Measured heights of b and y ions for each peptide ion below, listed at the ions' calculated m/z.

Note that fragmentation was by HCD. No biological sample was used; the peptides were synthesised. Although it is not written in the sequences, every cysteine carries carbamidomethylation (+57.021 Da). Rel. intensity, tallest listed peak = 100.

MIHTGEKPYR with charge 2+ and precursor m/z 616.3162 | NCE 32
'175.119' '8.0' y1
'245.132' '3.0' b2
'382.191' '35.0' b3
'425.725' '6.0' y7 2+
'435.235' '11.0' y3
'483.238' '7.0' b4
'494.254' '100.0' y8 2+
'540.260' '1.0' b5
'550.796' '12.0' y9 2+
'563.330' '16.0' y4
'669.302' '4.0' b6
'692.373' '4.0' y5
'749.394' '45.0' y6
'797.397' '3.0' b7
'850.442' '71.0' y7
'987.501' '28.0' y8
'1057.514' '2.0' b9
'1100.585' '2.0' y9

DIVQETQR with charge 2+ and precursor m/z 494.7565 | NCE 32
'175.119' '17.0' y1
'229.118' '56.0' b2
'303.178' '5.0' y2
'328.187' '5.0' b3
'331.167' '4.0' y5 2+
'380.701' '7.0' y6 2+
'404.225' '18.0' y3
'533.268' '55.0' y4
'661.326' '100.0' y5
'760.395' '96.0' y6
'814.394' '4.0' b7

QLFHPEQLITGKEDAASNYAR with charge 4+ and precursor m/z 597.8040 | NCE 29
'175.119' '20.5' y1
'242.150' '7.7' b2
'246.156' '12.8' y2
'305.651' '5.1' y5 2+
'389.218' '2.6' b3
'409.219' '20.5' y3
'440.719' '7.7' b7 2+
'523.262' '30.8' y4
'526.277' '7.7' b4
'546.281' '2.6' y15 3+
'562.770' '5.1' y10 2+
'589.295' '35.9' y16 3+
'591.281' '20.5' y11 2+
'610.294' '64.1' y5
'621.646' '25.6' y17 3+
'622.651' '2.6' b17 3+
'623.330' '5.1' b5
'641.805' '100.0' y12 2+
'667.333' '5.1' y18 3+
'681.331' '35.9' y6
'698.347' '53.9' y13 2+
'716.355' '12.8' y19 3+
'752.369' '35.9' y7
'754.050' '7.7' y20 3+
'754.889' '20.5' y14 2+
'818.920' '12.8' y15 2+
'854.439' '7.7' b15 2+
'867.396' '23.1' y8
'880.431' '7.7' b7
'883.439' '5.1' y16 2+
'931.966' '25.6' y17 2+
'933.473' '5.1' b17 2+
'993.515' '7.7' b8
'996.438' '25.6' y9
'1181.555' '5.1' y11

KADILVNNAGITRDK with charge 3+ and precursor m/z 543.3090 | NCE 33
'147.113' '6.0' y1
'200.139' '5.0' b2
'260.148' '2.0' y4 2+
'262.140' '3.0' y2
'271.171' '2.0' b5 2+
'315.166' '10.0' b3
'316.690' '5.0' y5 2+
'320.705' '4.0' b6 2+
'345.201' '16.0' y6 2+
'377.727' '2.0' b7 2+
'380.719' '13.0' y7 2+
'418.241' '5.0' y3
'428.250' '22.0' b4
'434.748' '13.0' b8 2+
'437.741' '7.0' y8 2+
'470.267' '5.0' b9 2+
'494.762' '9.0' y9 2+
'519.289' '39.0' y4
'541.334' '46.0' b5
'544.296' '7.0' y10 2+
'600.838' '7.0' y11 2+
'632.373' '16.0' y5
'640.403' '28.0' b6
'657.380' '4.0' y12 2+
'689.394' '100.0' y6
'714.894' '7.0' y13 2+
'741.407' '3.0' b14 2+
'750.412' '9.0' y14 2+
'754.446' '20.0' b7
'760.431' '23.0' y7
'868.489' '12.0' b8
'874.474' '10.0' y8
'988.517' '11.0' y9
'996.547' '3.0' b10
'1087.585' '4.0' y10
'1200.670' '1.0' y11

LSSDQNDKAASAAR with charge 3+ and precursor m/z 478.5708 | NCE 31
'175.119' '13.0' y1
'201.123' '26.0' b2
'202.616' '1.0' y4 2+
'238.135' '2.0' y5 2+
'246.156' '12.0' y2
'317.193' '20.0' y3
'403.182' '4.0' b4
'404.225' '78.0' y4
'444.707' '1.0' b8 2+
'452.236' '4.0' y9 2+
'475.262' '100.0' y5
'516.265' '7.0' y10 2+
'531.241' '3.0' b5
'546.299' '90.0' y6
'573.779' '15.0' y11 2+
'594.778' '5.0' b12 2+
'617.295' '27.0' y12 2+
'645.284' '1.0' b6
'660.811' '46.0' y13 2+
'888.406' '2.0' b8
'903.464' '21.0' y9
'959.443' '2.0' b9
'1031.523' '3.0' y10

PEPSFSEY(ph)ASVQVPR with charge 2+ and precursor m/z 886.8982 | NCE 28
'175.119' '3.0' y1
'227.103' '11.0' b2
'272.172' '18.0' y2
'371.240' '7.0' y3
'411.187' '2.0' b4
'499.299' '9.0' y4
'558.256' '3.0' b5
'598.367' '3.0' y5
'685.399' '7.0' y6
'756.436' '9.0' y7
'773.851' '100.0' y13 2+
'999.466' '12.0' y8
'1128.509' '3.0' y9
'1215.541' '27.0' y10
'1362.609' '6.0' y11
'1449.641' '3.0' y12
'1546.694' '12.0' y13